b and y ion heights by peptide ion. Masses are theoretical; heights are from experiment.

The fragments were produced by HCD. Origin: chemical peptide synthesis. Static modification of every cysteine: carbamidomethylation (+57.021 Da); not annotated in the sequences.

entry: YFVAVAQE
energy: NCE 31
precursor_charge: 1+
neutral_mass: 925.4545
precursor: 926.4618
mz: [276.119,311.139,347.156,410.207,446.225,481.245,517.262,580.313,616.330,651.350]
intensity: [19,100,12,99,5,93,4,16,3,8]
ann: ["y2+","b2+","y3+","b3+","y4+","b4+","y5+","b5+","y6+","b6+"]

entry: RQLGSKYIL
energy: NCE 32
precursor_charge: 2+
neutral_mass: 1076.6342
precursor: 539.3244
mz: [132.102,245.186,285.167,335.703,398.251,417.235,455.272,473.777,542.305,670.399,833.463,946.547]
intensity: [3,27,3,6,9,100,9,64,33,94,63,3]
ann: ["y1+","y2+","b2+","b6++","b3+","b7++","b4+","b8++","b5+","b6+","b7+","b8+"]

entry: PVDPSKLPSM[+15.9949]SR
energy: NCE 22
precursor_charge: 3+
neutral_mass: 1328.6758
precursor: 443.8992
mz: [197.128,297.139,312.155,312.671,353.681,369.213,409.208,417.729,461.245,496.240,509.771,534.773,567.285,593.271,616.819,624.335,706.355,737.419,834.450]
intensity: [27,38,30,5,15,19,1,5,5,8,74,4,100,73,29,16,9,7,1]
ann: ["b2+","y5++","b3+","b6++","y6++","b7++","b4+","y7++","y8++","b5+","y9++","b10++","y10++","y5+","y11++","b6+","y6+","b7+","y7+"]